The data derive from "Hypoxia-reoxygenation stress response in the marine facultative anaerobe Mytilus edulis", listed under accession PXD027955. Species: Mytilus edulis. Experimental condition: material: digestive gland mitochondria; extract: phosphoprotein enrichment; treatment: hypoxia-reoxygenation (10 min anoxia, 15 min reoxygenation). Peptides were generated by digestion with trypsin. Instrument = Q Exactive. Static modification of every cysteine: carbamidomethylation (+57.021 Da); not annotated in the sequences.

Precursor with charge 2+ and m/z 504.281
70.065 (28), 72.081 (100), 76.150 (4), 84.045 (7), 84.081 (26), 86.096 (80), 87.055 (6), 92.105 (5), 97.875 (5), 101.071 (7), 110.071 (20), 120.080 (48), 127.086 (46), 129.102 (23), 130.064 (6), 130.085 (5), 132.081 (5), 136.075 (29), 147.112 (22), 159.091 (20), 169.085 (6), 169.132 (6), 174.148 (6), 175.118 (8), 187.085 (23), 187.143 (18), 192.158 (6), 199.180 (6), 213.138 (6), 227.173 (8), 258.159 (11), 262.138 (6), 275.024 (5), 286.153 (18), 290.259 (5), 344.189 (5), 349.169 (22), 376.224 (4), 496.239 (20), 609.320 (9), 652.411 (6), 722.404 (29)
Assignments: 72.081 (Imm-V) | 84.081 (Imm-K-17) | 86.096 (Imm-L/I) | 120.080 (Imm-F) | 129.102 (y1-18) | 130.085 (y1-17) | 147.112 (y1) | 159.091 (Imm-W) | 199.180 (int. LL-28) | 227.173 (int. LL) | 258.159 (a2) | 262.138 (y2) | 286.153 (b2) | 349.169 (y3) | 496.239 (y4) | 609.320 (y5) | 722.404 (y6)
Assignment: VWLLFSDK - 0.99
PTMs: none
Molecular formula: C50H74N10O12
Calculated mass: 1006.5488 Da
Source protein: SLC22A4_5 (MEDL_68731, A0A8S3VJY2)
Protein positions: 325-332
Protein's organism: Mytilus edulis
Neutral mass: 1006.547 Da
Order not fixed by the main ion series: V1-W2